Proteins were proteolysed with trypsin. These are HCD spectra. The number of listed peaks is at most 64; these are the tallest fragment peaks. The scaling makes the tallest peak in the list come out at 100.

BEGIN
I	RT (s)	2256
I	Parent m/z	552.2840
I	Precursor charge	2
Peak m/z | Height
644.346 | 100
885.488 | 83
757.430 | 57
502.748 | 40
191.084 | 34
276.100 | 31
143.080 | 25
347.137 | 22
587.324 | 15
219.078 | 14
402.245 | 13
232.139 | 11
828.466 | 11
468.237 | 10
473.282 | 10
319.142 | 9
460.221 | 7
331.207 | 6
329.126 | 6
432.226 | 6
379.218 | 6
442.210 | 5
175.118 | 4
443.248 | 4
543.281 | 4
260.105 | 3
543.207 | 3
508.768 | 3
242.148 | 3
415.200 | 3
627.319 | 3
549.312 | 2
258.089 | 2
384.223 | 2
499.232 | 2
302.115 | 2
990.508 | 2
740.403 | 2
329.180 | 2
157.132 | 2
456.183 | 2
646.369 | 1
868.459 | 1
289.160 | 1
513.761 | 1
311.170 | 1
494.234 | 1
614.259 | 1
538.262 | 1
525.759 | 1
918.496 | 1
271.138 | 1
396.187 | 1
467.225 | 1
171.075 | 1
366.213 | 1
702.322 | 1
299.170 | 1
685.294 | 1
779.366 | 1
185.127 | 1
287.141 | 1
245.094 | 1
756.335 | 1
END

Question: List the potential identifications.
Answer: SMGALGNAAVGR (confidence 99%)

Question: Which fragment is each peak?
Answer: int(AA) at 143.080, int(AL-CO) at 157.132, y1 at 175.118, int(AL) at 185.127, a2 at 191.084, b2 at 219.078, y2 at 232.139, int(GAL) at 242.148, b3-H2O at 258.089, int(MGA) at 260.105, b3 at 276.100, int(GALG) at 299.170, a4 at 319.142, b4-H2O at 329.126, y3 at 331.207, b4 at 347.137, y8++ at 379.218, y4 at 402.245, a5 at 432.226, b5-H2O at 442.210, y10++ at 443.248, b5 at 460.221, y5 at 473.282, b6-H2O at 499.232, y11++ at 508.768, precursor-H2O++ at 543.281, y6 at 587.324, b7-NH3 at 614.259, y7-NH3 at 627.319, y7 at 644.346, b8-NH3 at 685.294, b8 at 702.322, y8-NH3 at 740.403, b9-NH3 at 756.335, y8 at 757.430, y9 at 828.466, y10-NH3 at 868.459, y10 at 885.488

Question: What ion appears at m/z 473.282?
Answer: The ion y5 gives the peak at m/z 473.282; it corresponds to the last 5 residues (AAVGR), charge 1+.

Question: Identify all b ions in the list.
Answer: b2, b3, b4, b5 and b8.

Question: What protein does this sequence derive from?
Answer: Pentafunctional AROM polypeptide (RHTO0S_08e04588g, A0A061B2K6, Rhodotorula toruloides), residues 313 to 324 (other genes whose proteins hold it: 2).